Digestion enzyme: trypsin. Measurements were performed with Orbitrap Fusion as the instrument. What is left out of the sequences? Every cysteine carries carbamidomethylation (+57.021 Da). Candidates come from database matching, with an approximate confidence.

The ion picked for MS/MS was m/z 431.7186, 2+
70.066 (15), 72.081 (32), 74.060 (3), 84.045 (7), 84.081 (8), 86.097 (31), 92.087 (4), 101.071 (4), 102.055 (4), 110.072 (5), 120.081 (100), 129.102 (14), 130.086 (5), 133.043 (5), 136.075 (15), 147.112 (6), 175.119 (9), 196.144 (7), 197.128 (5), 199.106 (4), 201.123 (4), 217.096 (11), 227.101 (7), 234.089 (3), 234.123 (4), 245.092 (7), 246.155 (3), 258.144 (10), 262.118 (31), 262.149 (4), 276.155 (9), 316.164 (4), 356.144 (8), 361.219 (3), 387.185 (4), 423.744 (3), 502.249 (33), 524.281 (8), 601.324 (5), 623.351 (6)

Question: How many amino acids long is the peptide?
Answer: Peptide length = 7 residues.

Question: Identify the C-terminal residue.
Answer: That is lysine (K).

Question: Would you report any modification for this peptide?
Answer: No reportable modification.

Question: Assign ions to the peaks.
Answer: {"120.081": "immonium F", "502.249": "y4", "72.081": "immonium V", "262.118": "b2", "70.066": "immonium P", "129.102": "y1-H2O", "258.144": "y2-H2O", "276.155": "y2", "356.144": "internal PEE", "84.081": "immonium K-NH3", "84.045": "immonium E-H2O", "245.092": "b2-NH3", "227.101": "internal PE", "147.112": "y1", "601.324": "y5", "130.086": "y1-NH3", "197.128": "internal VP", "387.185": "y3-H2O", "234.123": "a2", "102.055": "immonium E", "199.106": "internal PE-CO"}

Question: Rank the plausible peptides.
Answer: FNVPEEK
Confidence: high, 95%

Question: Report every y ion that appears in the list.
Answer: y1, y2, y4 and y5.

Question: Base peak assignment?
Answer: m/z 120.081 is labelled immonium F, which refers to the immonium ion of phenylalanine.